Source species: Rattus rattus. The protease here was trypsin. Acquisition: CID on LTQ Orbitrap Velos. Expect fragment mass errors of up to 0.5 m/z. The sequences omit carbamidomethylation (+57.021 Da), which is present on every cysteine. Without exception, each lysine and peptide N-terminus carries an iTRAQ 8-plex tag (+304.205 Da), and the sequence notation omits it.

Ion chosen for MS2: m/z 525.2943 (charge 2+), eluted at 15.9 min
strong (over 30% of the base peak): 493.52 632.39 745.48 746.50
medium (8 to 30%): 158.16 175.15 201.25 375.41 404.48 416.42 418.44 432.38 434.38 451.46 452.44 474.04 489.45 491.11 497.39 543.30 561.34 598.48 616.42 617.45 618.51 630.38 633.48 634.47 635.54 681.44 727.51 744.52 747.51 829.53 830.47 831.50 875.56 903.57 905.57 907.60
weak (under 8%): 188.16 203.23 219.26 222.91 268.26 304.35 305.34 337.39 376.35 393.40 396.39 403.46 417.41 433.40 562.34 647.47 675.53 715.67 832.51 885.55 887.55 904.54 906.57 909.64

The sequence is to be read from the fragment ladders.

Precursor at m/z 525.2943 and 2+, hence neutral mass 1048.574 Da.

y series, C-terminal residue first, counted from water plus a proton (19.018):
y1 175.15: +156.13 = R
y2 304.35: +129.20 = E
y3 375.41: +71.06 = A
y4 432.38: +56.97 = G
y5 561.34: +128.96 = E
y6 632.39: +71.05 = A
Difference between MH+ and the last y ion: 417.19 = L/I with the terminal +304.21

b ions in order from the N-terminus, measured from a proton (1.007):
b1 418.44: +417.43 = L/I with the terminal +304.21
b2 489.45: +71.01 = A
b3 618.51: +129.06 = E
b4 675.53: +57.02 = G
b6 875.56: +200.03 = a mass that would fit A + E, or L/I + S, or T + V
Spacing between the final b ion and MH+ minus water: 156.01 = R

We match the spectrum to LAEGAER, calculated mass 1048.582 Da. The masses do not tell L from I, so that choice is not read from the ladders.

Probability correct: 98%
Marked peaks: 175.15 = y1, 304.35 = y2, 375.41 = y3, 432.38 = y4, 561.34 = y5, 632.39 = y6, 418.44 = b1, 489.45 = b2, 618.51 = b3, 675.53 = b4, 875.56 = b6, 158.16 = y1-NH3, 543.30 = y5-H2O, 647.47 = a4, 433.40 = y4 isotope, 633.48 = y6 isotope